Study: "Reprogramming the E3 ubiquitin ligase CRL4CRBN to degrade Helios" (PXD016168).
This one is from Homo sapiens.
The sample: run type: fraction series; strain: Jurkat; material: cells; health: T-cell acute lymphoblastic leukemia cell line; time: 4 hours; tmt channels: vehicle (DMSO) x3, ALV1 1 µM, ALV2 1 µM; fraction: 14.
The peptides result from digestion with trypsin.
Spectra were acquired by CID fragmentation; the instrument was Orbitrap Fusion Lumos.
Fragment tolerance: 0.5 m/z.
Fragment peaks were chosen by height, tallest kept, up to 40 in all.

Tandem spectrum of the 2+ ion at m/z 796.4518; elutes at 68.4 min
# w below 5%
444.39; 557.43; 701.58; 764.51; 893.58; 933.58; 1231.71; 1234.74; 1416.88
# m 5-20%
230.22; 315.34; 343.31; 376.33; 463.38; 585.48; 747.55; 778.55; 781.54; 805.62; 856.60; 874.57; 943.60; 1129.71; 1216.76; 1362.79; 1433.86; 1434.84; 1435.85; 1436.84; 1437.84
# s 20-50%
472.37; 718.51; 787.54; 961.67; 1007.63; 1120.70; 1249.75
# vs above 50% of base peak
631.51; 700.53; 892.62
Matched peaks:
a1 315.34
b1 343.31
y1 376.33
a2 444.39
y2 463.38
b2 472.37
a3 557.43
b3 585.48
y4 631.51
b4 700.53
y5 718.51
y6 805.62
b6-H2O 856.60
b6 874.57
y7 892.62
y7 13C 893.58
a7 933.58
b7-H2O 943.60
b7 961.67
y8 1007.63
y9 1120.70
b9 1129.71
b10 1216.76
y10-H2O 1231.71
y10 1249.75
Best match: [TMT6plex]-IELDSSSPASK[TMT6plex] [0.99]
Molecular formula: C63[13C]8H120N14[15N]2O24
Monoisotopic mass: 1590.8870 Da
Precursor mass error: +1.3 ppm
Share of listed intensity explained: 77%
Protein's organism: Homo sapiens
Order not fixed by the main ion series: P8-A9